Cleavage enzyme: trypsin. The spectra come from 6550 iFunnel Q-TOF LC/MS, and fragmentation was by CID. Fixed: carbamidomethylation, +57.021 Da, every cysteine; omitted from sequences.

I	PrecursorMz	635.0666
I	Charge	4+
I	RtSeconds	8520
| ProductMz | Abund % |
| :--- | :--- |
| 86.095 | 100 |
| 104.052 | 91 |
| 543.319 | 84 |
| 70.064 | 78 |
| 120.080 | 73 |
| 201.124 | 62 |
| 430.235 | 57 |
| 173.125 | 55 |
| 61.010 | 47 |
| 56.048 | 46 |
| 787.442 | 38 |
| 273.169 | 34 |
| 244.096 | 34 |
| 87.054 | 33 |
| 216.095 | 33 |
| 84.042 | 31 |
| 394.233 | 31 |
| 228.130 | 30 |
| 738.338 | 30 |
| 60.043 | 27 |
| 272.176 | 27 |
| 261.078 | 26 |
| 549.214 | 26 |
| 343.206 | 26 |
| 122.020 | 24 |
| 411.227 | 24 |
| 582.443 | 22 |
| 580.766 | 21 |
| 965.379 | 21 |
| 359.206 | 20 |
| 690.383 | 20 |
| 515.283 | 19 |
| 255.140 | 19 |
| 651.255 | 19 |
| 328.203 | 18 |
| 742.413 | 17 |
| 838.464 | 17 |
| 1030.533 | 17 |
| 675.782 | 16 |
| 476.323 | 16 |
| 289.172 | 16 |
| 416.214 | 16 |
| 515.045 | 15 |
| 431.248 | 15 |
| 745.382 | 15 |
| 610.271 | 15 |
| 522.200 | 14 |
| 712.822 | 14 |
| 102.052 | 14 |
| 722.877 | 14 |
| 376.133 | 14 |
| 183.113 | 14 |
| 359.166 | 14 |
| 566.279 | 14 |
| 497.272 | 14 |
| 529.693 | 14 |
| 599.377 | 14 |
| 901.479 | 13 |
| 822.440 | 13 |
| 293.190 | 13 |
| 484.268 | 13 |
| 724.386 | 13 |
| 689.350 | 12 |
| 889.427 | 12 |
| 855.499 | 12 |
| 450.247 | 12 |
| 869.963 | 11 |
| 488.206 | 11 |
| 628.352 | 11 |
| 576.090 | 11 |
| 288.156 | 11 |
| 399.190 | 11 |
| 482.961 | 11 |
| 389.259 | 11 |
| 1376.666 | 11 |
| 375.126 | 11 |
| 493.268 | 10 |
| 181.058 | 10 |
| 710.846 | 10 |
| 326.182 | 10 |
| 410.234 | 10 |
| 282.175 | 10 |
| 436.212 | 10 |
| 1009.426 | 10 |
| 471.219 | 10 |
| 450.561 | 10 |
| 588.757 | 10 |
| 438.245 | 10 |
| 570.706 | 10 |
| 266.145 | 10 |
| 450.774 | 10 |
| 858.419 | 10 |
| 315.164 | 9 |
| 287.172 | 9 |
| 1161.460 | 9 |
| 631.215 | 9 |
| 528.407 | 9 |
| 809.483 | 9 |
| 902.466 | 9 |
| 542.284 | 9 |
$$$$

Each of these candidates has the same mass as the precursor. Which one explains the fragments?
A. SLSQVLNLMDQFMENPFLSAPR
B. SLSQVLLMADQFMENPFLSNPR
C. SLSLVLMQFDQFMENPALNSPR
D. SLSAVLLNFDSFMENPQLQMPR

Result: A, SLSQVLNLMDQFMENPFLSAPR. The b and y ions that match come to 16 for A, 5 for B, 4 for C and 3 for D.

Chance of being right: 0.99
Peak assignments:
m/z 60.043: a1+
m/z 70.064: imm P
m/z 86.095: imm L/I
m/z 87.054: imm N
m/z 104.052: imm M
m/z 120.080: imm F
m/z 183.113: b2-H2O+
m/z 201.124: b2+
m/z 255.140: y2-NH3+
m/z 272.176: y2+
m/z 288.156: b3+
m/z 315.164: int. SQV
m/z 326.182: y3-NH3+
m/z 343.206: y3+
m/z 394.233: y7++
m/z 399.190: b4-NH3+
m/z 416.214: b4+
m/z 430.235: y4+
m/z 497.272: b5-H2O+
m/z 515.283: b5+
m/z 522.200: int. MDQF
m/z 543.319: y5+
m/z 690.383: y6+
m/z 724.386: b7-H2O+
m/z 742.413: b7+
m/z 787.442: y7+
m/z 838.464: b8-NH3+
m/z 855.499: b8+
m/z 889.427: y15-H2O++
m/z 901.479: y8+
m/z 1030.533: y9+
m/z 1376.666: b12+